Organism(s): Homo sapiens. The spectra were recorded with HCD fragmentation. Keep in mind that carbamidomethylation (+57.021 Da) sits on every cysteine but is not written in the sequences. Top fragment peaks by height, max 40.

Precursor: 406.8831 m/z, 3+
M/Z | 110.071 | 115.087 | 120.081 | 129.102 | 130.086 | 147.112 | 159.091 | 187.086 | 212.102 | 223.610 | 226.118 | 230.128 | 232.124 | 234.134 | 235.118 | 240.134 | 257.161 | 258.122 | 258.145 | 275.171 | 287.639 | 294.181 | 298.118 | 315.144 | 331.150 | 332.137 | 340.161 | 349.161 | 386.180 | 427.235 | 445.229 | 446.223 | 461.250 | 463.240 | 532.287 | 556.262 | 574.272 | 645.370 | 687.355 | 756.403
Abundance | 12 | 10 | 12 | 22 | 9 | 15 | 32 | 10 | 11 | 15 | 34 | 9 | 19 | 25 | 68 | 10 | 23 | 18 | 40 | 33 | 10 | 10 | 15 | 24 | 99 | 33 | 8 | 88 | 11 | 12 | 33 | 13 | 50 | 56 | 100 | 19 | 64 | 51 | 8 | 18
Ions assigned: 147.112 = y(1) +K, 275.171 = y(2) +Q, 461.250 = y(3) +W, 532.287 = y(4) +A, 645.370 = y(5) +I, 235.118 = b(2) +HP, 349.161 = b(3) +N, 223.610 = b(4)++ +P, 574.272 = b(5) +Q, 287.639 = b(5)++, 687.355 = b(6) +I, 129.102 = y(1)-H2O, 130.086 = y(1)-NH3, 257.161 = y(2)-H2O, 258.145 = y(2)-NH3, 756.403 = y(6)-NH3, 427.235 = y(7)-NH3++, 331.150 = b(3)-H2O, 332.137 = b(3)-NH3, 556.262 = b(5)-H2O, 212.102 = PN internal, 226.118 = PQ internal, 230.128 = AW-CO internal, 258.122 = AW internal, 315.144 = WQ internal, 340.161 = NPQ internal, 386.180 = AWQ internal, 110.071 = imm H, 159.091 = imm W
Peptide: HPNPQIAWQK, 99%
Theoretical neutral mass: 1217.6305 Da
Intensity explained: 81%
Precursor neutral mass: 1217.627 Da
Residues the ladder does not order: H1-P2